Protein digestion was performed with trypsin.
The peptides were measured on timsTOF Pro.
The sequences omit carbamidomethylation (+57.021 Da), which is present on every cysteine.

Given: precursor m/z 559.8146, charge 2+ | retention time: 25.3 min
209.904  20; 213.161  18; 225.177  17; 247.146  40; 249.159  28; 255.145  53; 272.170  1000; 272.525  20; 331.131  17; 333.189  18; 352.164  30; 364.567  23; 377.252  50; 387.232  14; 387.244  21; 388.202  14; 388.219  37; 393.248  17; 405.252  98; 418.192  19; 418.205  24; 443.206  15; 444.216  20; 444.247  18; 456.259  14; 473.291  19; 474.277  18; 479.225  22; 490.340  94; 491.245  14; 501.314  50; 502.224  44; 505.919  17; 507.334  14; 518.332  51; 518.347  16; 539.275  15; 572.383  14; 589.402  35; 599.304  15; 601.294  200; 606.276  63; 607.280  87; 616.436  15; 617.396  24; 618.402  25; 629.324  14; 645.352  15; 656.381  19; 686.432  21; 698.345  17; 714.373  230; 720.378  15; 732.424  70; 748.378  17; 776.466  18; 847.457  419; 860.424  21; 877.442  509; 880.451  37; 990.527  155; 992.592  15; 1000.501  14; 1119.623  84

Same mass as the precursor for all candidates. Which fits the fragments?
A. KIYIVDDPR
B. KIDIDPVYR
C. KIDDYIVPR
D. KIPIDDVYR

A
Matched b and y ion counts: 11 for A, 2 for B, 5 for C and 2 for D.

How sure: very strong, 99%
Peak assignments: 272.170 -> y2 +PR; 502.224 -> y4 +DD; 601.294 -> y5 +V; 714.373 -> y6 +I; 877.442 -> y7 +Y; 990.527 -> y8 +I; 405.252 -> b3 +KIY; 518.332 -> b4 +I; 617.396 -> b5 +V; 732.424 -> b6 +D; 847.457 -> b7 +D; 255.145 -> y2-NH3; 860.424 -> y7-NH3; 387.244 -> b3-H2O; 388.219 -> b3-NH3; 501.314 -> b4-NH3; 377.252 -> a3; 490.340 -> a4; 589.402 -> a5; 213.161 -> int(IV); 491.245 -> int(YIVD)